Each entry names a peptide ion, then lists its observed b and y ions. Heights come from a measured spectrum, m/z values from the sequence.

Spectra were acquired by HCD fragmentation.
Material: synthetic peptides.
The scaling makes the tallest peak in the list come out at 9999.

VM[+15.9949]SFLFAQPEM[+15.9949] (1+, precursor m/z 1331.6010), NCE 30
166.053=1200 y(1)
247.111=1200 b(2)
295.096=1100 y(2)
334.143=700 b(3)
392.149=9999 y(3)
481.212=1400 b(4)
520.207=1100 y(4)
594.296=1400 b(5)
741.364=1000 b(6)
812.401=1000 b(7)
940.460=400 b(8)

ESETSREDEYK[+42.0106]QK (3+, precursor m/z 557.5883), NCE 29
147.113=700 y(1)
217.082=700 b(2)
275.171=900 y(2)
304.674=500 y(4)++
445.277=2099 y(3)
569.280=1700 y(8)++
608.340=2400 y(4)
612.796=7597 y(9)++
663.320=9999 y(10)++
727.842=4399 y(11)++
737.383=1100 y(5)
771.358=2300 y(12)++
852.410=700 y(6)
981.452=200 y(7)

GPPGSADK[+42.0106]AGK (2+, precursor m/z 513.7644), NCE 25
155.081=4299 b(2)
204.134=200 y(2)
252.134=500 b(3)
275.171=100 y(3)
309.156=300 b(4)
396.188=200 b(5)
436.727=1700 y(9)++
445.277=200 y(4)
485.254=900 y(10)++
560.304=200 y(5)
631.341=300 y(6)
718.373=500 y(7)
775.394=1400 y(8)
823.394=100 b(9)
872.447=9999 y(9)

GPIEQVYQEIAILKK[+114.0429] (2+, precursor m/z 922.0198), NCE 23
155.081=700 b(2)
261.156=6801 y(1)
268.166=1000 b(3)
389.251=8798 y(2)
397.208=2400 b(4)
502.335=9999 y(3)
525.267=2600 b(5)
615.419=4599 y(4)
624.335=6201 b(6)
686.456=6098 y(5)
723.919=500 y(11)++
787.398=2600 b(7)
788.441=3100 y(12)++
799.540=3000 y(6)
844.983=500 y(13)++
893.509=1000 y(14)++
915.457=1899 b(8)
928.583=3200 y(7)
1044.500=1999 b(9)
1056.641=3701 y(8)
1157.584=3100 b(10)
1219.704=8197 y(9)
1228.621=3401 b(11)
1318.773=2600 y(10)
1341.705=4899 b(12)
1446.832=1500 y(11)
1454.789=3200 b(13)
1575.874=600 y(12)
1582.884=1100 b(14)

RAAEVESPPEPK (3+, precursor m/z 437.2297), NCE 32
147.113=400 y(1)
214.616=100 b(4)++
228.146=100 b(2)
244.166=5000 y(2)
284.160=1999 y(5)++
299.183=1200 b(3)
327.676=100 y(6)++
373.208=100 y(3)
428.225=9999 b(4)
470.261=3200 y(4)
527.294=5600 b(5)
567.314=5400 y(5)
654.346=2600 y(6)
656.336=3601 b(6)
743.368=800 b(7)
783.388=600 y(7)

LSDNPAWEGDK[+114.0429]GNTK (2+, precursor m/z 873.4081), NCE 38
147.113=1500 y(1)
201.123=2400 b(2)
248.160=2400 y(2)
316.150=1800 b(3)
362.203=2300 y(3)
419.225=5200 y(4)
430.193=2400 b(4)
658.815=1100 y(11)++
661.363=8900 y(5)
776.390=1999 y(6)
833.411=9999 y(7)
962.454=6801 y(8)
1148.533=7099 y(9)
1219.570=2700 y(10)
1316.623=3999 y(11)

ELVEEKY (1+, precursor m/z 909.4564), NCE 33
243.134=9999 b(2)
310.176=9101 y(2)
342.202=4399 b(3)
439.219=3999 y(3)
471.245=4099 b(4)
568.261=2900 y(4)
600.288=2400 b(5)
667.330=2099 y(5)
780.414=700 y(6)

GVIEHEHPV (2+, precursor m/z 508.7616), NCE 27
157.097=1200 b(2)
215.139=9999 y(2)
270.181=1400 b(3)
309.653=700 y(5)++
352.198=1000 y(3)
374.175=1000 y(6)++
399.224=400 b(4)
401.696=700 b(7)++
430.717=7499 y(7)++
450.222=800 b(8)++
480.251=700 y(8)++
481.241=1300 y(4)
536.283=1000 b(5)
618.299=3200 y(5)
665.325=1500 b(6)
747.342=4099 y(6)
802.384=6601 b(7)
860.426=3200 y(7)

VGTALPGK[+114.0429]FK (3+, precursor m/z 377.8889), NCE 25
147.113=300 y(1)
157.097=600 b(2)
258.145=700 b(3)
294.181=800 y(2)
329.182=1500 b(4)
345.700=7597 y(5)++
402.242=400 y(6)++
442.266=700 b(5)
536.319=1100 y(3)
593.341=3701 y(4)
690.393=9999 y(5)
803.477=400 y(6)
874.515=300 y(7)

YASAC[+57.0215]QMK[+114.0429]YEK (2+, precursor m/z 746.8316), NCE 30
147.113=2400 y(1)
235.108=8398 b(2)
276.155=1500 y(2)
322.140=2600 b(3)
439.219=4099 y(3)
550.747=4599 y(7)++
586.265=3300 y(8)++
629.781=5000 y(9)++
665.300=1700 y(10)++
681.357=4599 y(4)
812.397=6201 y(5)
940.456=5097 y(6)
1054.444=800 b(8)
1100.486=9599 y(7)
1171.523=4899 y(8)
1258.555=9999 y(9)
1329.593=1999 y(10)

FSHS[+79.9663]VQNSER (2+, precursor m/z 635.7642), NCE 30
175.119=2600 y(1)
304.162=900 y(2)
372.167=1600 b(3)
391.194=700 y(3)
505.237=1100 y(4)
518.714=9999 y(8)++
562.230=3601 y(9)++
633.295=2900 y(5)
732.363=1800 y(6)
880.335=700 b(7)
899.362=2500 y(7)

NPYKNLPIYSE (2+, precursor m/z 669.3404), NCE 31
148.060=2600 y(1)
212.103=700 b(2)
235.092=9999 y(2)
365.698=200 b(6)++
375.166=1100 b(3)
398.156=3200 y(3)
414.224=2300 b(7)++
470.766=900 b(8)++
482.261=200 y(8)++
503.261=500 b(4)
552.298=600 b(9)++
595.814=300 b(10)++
608.293=2099 y(5)
612.319=800 y(10)++
617.304=500 b(5)
721.377=100 y(6)
730.388=2099 b(6)
827.441=400 b(7)
940.525=2099 b(8)
963.515=400 y(8)
1103.588=800 b(9)
1126.578=300 y(9)

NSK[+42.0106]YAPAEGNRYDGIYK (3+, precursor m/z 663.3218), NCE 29
147.113=900 y(1)
202.082=600 b(2)
268.129=100 b(4)++
310.176=1300 y(2)
372.188=2400 b(3)
480.282=1000 y(4)
535.251=100 b(4)
543.272=600 y(9)++
606.288=100 b(5)
643.312=100 y(11)++
691.839=8998 y(12)++
727.357=6801 y(13)++
808.889=9999 y(14)++
893.942=2300 y(15)++
937.458=500 y(16)++
1074.485=200 b(10)
1085.537=200 y(9)
1214.580=100 y(10)
1382.670=500 y(12)

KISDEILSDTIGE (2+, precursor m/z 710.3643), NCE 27
148.060=3000 y(1)
205.082=9999 y(2)
242.186=400 b(2)
318.166=2400 y(3)
329.218=300 b(3)
400.232=400 b(7)++
419.214=600 y(4)
443.748=600 b(8)++
444.245=800 b(4)
501.261=700 b(9)++
534.241=300 y(5)
551.785=5097 b(10)++
573.288=1000 b(5)
608.327=100 b(11)++
621.273=1200 y(6)
636.838=500 b(12)++
686.372=4199 b(6)
734.357=1100 y(7)
799.456=5698 b(7)
847.441=200 y(8)
886.488=1400 b(8)
1001.515=2300 b(9)
1102.563=7099 b(10)
1215.647=3200 b(11)
1272.668=700 b(12)